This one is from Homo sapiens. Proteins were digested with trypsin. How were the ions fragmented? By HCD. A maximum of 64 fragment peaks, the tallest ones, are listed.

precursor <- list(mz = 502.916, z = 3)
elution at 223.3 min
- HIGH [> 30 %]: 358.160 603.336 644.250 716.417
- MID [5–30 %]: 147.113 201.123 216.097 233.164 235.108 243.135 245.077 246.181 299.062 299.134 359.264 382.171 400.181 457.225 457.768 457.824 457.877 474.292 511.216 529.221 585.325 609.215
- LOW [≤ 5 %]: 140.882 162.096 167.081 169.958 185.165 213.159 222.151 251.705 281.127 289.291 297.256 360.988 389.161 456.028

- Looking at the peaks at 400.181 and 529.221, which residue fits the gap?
  The match is glutamate (E): gap 129.040, residue mass 129.043.

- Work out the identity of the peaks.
  147.113 -> y1 +K, 246.181 -> y2 +V, 359.264 -> y3 +I, 474.292 -> y4 +D, 603.336 -> y5 +E, 716.417 -> y6 +I, 299.134 -> b3 +PSN, 400.181 -> b4 +T, 529.221 -> b5 +E, 644.250 -> b6 +D, 585.325 -> y5-H2O, 167.081 -> b2-H2O, 281.127 -> b3-H2O, 382.171 -> b4-H2O, 511.216 -> b5-H2O, 185.165 -> internal-IV-CO, 213.159 -> internal-IV, 216.097 -> internal-NT, 243.135 -> internal-IE, 245.077 -> internal-ED, 358.160 -> internal-IED, 457.225 -> internal-EDIV

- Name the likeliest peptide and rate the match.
  PSNTEDFIEDIVK, 0.99

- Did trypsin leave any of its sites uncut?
  None were missed.

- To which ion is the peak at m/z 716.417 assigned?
  m/z 716.417 is identified as y6, representing the last 6 residues (IEDIVK), charge 1+.

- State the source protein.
  ATP-dependent DNA helicase Q1 (RECQL, P46063), residues 294 to 306.

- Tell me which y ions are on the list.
  y1, y2, y3, y4, y5 and y6.